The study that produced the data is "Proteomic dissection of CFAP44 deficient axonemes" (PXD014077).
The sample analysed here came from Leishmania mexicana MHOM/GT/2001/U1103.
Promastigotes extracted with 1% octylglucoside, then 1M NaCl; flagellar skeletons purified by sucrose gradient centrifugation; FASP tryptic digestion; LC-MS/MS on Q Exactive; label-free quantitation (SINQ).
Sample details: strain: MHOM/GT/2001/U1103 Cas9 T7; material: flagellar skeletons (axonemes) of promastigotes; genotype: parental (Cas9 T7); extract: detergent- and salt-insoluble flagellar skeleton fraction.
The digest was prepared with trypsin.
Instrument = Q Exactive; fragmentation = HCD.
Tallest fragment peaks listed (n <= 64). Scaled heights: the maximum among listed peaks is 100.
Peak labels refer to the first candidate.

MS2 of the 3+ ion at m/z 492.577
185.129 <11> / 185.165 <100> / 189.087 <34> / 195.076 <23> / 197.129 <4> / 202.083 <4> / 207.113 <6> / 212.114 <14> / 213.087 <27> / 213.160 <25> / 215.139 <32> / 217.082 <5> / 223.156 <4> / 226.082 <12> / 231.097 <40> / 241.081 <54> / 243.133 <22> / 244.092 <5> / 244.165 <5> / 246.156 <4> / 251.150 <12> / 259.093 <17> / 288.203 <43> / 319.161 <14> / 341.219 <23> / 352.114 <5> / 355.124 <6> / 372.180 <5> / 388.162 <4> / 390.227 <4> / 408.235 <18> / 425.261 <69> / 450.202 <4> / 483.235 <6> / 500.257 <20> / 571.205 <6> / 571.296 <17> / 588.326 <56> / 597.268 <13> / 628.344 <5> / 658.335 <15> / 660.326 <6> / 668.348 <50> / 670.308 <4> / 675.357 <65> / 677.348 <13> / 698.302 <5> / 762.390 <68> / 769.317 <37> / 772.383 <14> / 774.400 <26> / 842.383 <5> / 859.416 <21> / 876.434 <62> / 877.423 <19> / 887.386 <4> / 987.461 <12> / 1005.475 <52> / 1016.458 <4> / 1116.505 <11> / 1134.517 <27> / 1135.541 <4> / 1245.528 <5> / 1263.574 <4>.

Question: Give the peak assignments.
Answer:
m/z 185.165: a2
m/z 425.261: y3
m/z 762.390: y6
m/z 675.357: y5
m/z 876.434: y7
m/z 588.326: y4
m/z 241.081: internal-EE-H2O
m/z 1005.475: y8
m/z 288.203: y2
m/z 231.097: internal-EE-CO
m/z 215.139: internal-LE-CO
m/z 1134.517: y9
m/z 213.160: b2
m/z 243.133: internal-LE
m/z 408.235: y3-NH3
m/z 571.296: y4-NH3
m/z 259.093: internal-EE
m/z 658.335: y5-NH3
m/z 226.082: internal-EN-H2O
m/z 987.461: y8-H2O
m/z 251.150: internal-HI
m/z 1116.505: y9-H2O
m/z 244.092: internal-EN
m/z 223.156: internal-HI-CO
m/z 388.162: internal-SYH
m/z 202.083: internal-NS

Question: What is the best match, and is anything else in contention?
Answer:
#1 VLEEENSSYHIR [secure]

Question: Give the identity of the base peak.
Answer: The identity of the m/z 185.165 peak is a2: the first 2 residues (VL), charge 1+, minus CO.

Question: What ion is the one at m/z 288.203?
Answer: You are looking at y2 at m/z 288.203, which corresponds to the last 2 residues (IR), charge 1+.

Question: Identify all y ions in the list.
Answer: y2, y3, y4, y5, y6, y7, y8 and y9.